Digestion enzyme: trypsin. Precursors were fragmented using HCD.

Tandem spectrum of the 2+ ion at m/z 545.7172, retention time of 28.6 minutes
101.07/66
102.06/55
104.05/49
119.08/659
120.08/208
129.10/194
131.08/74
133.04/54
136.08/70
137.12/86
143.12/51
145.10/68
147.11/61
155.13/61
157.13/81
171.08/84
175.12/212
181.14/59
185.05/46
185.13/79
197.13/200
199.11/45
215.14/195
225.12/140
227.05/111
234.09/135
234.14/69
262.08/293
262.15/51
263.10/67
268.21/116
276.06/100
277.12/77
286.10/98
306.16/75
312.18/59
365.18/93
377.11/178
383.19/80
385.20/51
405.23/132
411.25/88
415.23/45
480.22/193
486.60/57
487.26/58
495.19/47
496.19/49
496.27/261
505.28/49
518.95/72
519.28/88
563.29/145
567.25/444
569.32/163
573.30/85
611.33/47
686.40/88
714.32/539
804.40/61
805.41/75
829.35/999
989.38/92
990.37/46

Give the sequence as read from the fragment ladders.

Since the precursor at m/z 545.7172 has charge 2+, its neutral mass is 1089.420 Da.

With water plus a proton (19.018) as the starting point, the y ladder from the C-terminus reads:
y1 175.12: +156.10 = R
y2 262.15: +87.03 = S
y4 480.22: +218.07 = possibly A + M(+15.99), or M + S (order not shown)
y5 567.25: +87.03 = S
y6 714.32: +147.07 = F
y7 829.35: +115.03 = D
y8 989.38: +160.03 = C(+57.02)
Last y -> MH+ (whole peptide): 101.05 = T

b series | from N-terminus | start H+ (1.007):
b2 262.08: +261.07 = possibly C(+57.02) + T, or M(+15.99) + N (order not shown)
b3 377.11: +115.03 = D

From these steps alone: TC(+57.02)DFS{218.07}SR.

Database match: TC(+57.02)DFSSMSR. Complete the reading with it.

- SM: calculated 218.073, observed 218.07
Total: 1089.422 Da calculated, 1089.420 Da from the precursor.

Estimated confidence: confident
Fragment annotation:
104.05 → immonium M
120.08 → immonium F
133.04 → immonium C(cam)
175.12 → y1
234.09 → a2
262.08 → b2
262.15 → y2
276.06 → C(+57.02)D internal
377.11 → b3
480.22 → y4
495.19 → y8^2
567.25 → y5
714.32 → y6
829.35 → y7
989.38 → y8